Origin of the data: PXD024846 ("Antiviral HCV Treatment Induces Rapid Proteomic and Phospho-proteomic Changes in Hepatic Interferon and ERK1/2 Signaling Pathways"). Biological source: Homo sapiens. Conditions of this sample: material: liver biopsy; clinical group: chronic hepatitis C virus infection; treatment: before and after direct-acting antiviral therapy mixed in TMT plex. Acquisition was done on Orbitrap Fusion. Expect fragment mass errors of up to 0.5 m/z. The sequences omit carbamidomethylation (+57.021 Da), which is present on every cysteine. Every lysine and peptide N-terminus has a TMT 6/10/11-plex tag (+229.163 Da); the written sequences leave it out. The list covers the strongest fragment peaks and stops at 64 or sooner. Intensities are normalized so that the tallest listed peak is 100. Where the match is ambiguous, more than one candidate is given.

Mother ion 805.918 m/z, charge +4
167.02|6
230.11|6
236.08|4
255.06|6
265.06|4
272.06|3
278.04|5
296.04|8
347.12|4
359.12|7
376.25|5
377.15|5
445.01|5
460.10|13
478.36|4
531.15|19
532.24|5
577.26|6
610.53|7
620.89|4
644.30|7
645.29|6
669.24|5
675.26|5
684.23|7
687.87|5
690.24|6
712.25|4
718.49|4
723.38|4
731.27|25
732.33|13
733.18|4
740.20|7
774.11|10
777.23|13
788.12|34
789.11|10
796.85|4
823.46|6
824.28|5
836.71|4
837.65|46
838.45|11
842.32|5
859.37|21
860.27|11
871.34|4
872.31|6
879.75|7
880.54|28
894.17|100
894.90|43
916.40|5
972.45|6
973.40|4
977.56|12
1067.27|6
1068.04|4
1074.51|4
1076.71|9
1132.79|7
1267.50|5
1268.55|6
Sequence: FAELPEFRPEEVLPS[Phospho]PTLQSLATSPR
How sure: likely
Next best: FAELPEFRPEEVLPSPT[Phospho]LQSLATSPR - unlikely
Same sequence; the site is what is uncertain.
Source protein: Protein capicua homolog (CIC, Q96RK0)
Protein positions: 2268-2293
Protein's organism: Homo sapiens
Observed mass: 3219.643 Da
What each peak is (first sequence): 255.06 (y2-NH3+) | 272.06 (y2+) | 359.12 (y3+) | 377.15 (b1+) | 460.10 (y4+) | 531.15 (y5+) | 532.24 (y5+ isotope) | 577.26 (b3+) | 644.30 (y6+) | 690.24 (b4+) | 723.38 (b10++) | 731.27 (y7+) | 732.33 (y7+ isotope) | 774.11 (y14++) | 788.12 (b11++) | 837.65 (b12++) | 842.32 (y8-NH3+) | 859.37 (y8+) | 860.27 (y8+ isotope) | 894.17 (b13++) | 916.40 (b6+) | 972.45 (y9+) | 973.40 (y9+ isotope) | 1074.51 (b16++) | 1132.79 (b18-H3PO4++)